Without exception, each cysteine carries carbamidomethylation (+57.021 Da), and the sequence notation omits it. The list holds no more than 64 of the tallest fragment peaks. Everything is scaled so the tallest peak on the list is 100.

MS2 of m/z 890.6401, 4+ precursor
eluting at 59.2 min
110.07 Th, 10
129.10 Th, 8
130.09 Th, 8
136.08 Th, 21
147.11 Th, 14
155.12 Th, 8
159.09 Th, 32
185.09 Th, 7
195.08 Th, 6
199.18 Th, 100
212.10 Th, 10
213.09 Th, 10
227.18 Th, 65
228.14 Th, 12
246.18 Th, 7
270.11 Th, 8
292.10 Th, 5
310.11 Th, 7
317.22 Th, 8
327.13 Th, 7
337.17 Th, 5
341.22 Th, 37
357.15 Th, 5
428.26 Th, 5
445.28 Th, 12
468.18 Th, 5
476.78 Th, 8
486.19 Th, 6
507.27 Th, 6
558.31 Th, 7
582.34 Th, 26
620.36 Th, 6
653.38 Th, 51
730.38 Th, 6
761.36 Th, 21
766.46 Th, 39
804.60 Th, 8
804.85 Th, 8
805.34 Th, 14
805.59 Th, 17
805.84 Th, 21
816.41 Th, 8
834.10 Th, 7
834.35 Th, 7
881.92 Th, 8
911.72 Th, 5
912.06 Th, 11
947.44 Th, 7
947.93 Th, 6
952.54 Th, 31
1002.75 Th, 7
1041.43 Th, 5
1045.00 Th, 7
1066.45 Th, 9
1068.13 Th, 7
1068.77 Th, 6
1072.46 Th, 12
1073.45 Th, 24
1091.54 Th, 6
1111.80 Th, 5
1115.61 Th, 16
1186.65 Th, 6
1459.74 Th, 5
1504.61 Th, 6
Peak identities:
- 110.07: imm(H)
- 129.10: y1-H2O
- 130.09: y1-NH3
- 136.08: imm(Y)
- 147.11: y1
- 159.09: imm(W)
- 246.18: y2
- 270.11: int. PDG
- 317.22: y3
- 327.13: int. NPD
- 337.17: int. AHQ
- 357.15: int. PDGS
- 428.26: y4-NH3
- 445.28: y4
- 476.78: y8^2
- 486.19: int. PDGSE
- 558.31: y9^2
- 582.34: y5
- 653.38: y6
- 730.38: y13^2
- 766.46: y7
- 816.41: y15^2
- 881.92: y16^2
- 947.44: y17^2
- 952.54: y8
- 1115.61: y9
- 1186.65: y10
- 1459.74: y13
Rank 1: [Acetyl]-LINPDGSESGCGGWGHMMGDEGSAYWIAHQAVK, 90%
Mods: acetylation on the N-terminus | Elemental formula: C153H223N43O50S3 | Calculated monoisotopic mass: 3558.5391 Da | Error: -2.2 ppm | Matched intensity: 43% | Species: Homo sapiens | Order not fixed by the main ion series: L1-H16, G19-D20, E21-S23

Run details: Derived from Homo sapiens. For digestion, trypsin was used. Fragmentation used: HCD.